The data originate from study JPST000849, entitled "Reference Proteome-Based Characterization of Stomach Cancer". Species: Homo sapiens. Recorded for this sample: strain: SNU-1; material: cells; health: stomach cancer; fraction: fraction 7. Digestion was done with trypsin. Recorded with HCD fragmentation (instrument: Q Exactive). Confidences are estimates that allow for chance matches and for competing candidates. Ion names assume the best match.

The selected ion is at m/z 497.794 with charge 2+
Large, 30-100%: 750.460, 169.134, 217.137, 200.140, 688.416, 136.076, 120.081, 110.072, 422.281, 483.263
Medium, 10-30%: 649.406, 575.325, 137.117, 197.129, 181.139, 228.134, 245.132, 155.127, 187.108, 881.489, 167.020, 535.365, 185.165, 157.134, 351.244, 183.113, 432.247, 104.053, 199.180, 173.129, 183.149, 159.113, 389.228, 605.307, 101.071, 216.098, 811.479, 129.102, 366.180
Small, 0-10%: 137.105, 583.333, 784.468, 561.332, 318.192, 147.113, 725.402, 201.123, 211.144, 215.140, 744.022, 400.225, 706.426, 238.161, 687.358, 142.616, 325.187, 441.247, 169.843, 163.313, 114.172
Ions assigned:
- 104.053: imm M
- 181.139: y1
- 217.137: a2
- 238.161: y2
- 245.132: b2
- 351.244: y3
- 422.281: y4
- 432.247: y8-H2O 2+
- 441.247: y8 2+
- 535.365: y5
- 649.406: y6
- 750.460: y7
- 881.489: y8
Likeliest peptide: LMTNLALGR[Label:13C(6)], confident
Modified residues: a heavy SILAC label on R9; Elemental formula: C36[13C]6H77N13O12S; Explained intensity: 31%; Protein's organism: Homo sapiens; Order not shown by the fragments: none